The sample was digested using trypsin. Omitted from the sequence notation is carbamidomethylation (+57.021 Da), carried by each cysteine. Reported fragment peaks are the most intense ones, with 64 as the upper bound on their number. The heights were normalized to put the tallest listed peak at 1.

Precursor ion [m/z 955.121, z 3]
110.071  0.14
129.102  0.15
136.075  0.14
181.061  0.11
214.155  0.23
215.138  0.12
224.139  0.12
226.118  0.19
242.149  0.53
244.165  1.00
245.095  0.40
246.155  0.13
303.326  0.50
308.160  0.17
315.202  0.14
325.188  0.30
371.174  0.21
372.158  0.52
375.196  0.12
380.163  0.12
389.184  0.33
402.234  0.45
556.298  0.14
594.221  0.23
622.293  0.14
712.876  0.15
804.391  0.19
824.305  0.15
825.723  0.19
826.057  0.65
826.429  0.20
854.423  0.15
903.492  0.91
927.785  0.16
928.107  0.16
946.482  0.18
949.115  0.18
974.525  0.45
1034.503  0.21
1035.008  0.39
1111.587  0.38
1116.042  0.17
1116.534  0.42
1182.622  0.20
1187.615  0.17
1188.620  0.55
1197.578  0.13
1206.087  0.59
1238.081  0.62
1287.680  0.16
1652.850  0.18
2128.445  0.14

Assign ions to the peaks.
110.071 -> H immonium; 129.102 -> y1-H2O; 136.075 -> Y immonium; 214.155 -> a2; 224.139 -> b2-H2O; 226.118 -> internal-PQ; 242.149 -> b2; 244.165 -> y2; 245.095 -> internal-M[Oxidation]P; 315.202 -> y3; 325.188 -> b3-CH4SO; 371.174 -> b3-H2O; 372.158 -> b3-NH3; 389.184 -> b3; 402.234 -> y4; 556.298 -> y10++; 594.221 -> internal-PM[Oxidation]YGE; 825.723 -> y22+++; 826.429 -> y15++; 903.492 -> y8; 949.115 -> prec-H2O+++; 974.525 -> y9; 1034.503 -> y19++; 1035.008 -> y19++ M+1; 1111.587 -> y10; 1116.042 -> y20++; 1116.534 -> y20++ M+1; 1182.622 -> y11; 1206.087 -> y22-CH4SO++; 1238.081 -> y22++

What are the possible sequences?
QLM[Oxidation]PM[Oxidation]YGETEPQLMAHAPQYISAPK (prob. 99%)